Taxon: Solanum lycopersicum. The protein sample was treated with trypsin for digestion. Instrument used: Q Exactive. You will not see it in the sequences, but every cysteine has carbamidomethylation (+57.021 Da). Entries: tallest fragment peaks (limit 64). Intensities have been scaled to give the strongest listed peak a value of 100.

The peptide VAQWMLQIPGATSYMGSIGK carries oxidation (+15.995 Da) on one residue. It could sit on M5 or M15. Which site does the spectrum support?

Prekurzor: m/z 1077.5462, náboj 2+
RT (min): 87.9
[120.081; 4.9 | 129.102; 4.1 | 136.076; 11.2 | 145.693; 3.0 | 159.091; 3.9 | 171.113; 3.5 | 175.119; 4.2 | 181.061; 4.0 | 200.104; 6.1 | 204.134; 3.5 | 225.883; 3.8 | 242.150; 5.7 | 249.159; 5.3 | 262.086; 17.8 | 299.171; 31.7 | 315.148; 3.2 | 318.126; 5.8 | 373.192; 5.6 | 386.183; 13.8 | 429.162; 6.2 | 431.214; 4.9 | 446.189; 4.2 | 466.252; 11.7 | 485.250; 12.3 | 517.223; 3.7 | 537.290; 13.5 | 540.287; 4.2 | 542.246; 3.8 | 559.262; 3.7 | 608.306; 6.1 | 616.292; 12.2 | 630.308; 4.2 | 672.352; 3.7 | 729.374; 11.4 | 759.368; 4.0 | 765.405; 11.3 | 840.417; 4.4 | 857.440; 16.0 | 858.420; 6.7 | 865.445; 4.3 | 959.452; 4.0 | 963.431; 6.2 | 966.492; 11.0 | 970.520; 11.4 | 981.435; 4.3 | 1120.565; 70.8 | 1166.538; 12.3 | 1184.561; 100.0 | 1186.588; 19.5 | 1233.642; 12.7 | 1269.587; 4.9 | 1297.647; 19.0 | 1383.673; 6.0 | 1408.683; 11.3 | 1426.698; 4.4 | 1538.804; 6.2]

The fragment evidence, b7 at 857.440, y12 at 1184.561 and y13 at 1297.647, agrees with M15 but not with M5. The modification lies on M15, hence VAQWMLQIPGATSYM(ox)GSIGK.

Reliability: 0.90
Fragment annotation:
129.102  y1-H2O
136.076  imm Y
159.091  imm W
171.113  b2
200.104  internal AQ
204.134  y2
242.150  internal LQ
299.171  b3
315.148  internal QW
318.126  internal WM
373.192  internal MLQ
386.183  internal AQW
431.214  internal WML
446.189  internal QWM
485.250  b4
517.223  internal AQWM
608.306  y6
616.292  b5
729.374  b6
857.440  b7
959.452  y9
966.492  y10-CH4SO
970.520  b8
1120.565  y12-CH4SO
1184.561  y12
1233.642  y13-CH4SO
1297.647  y13
1408.683  y14-NH3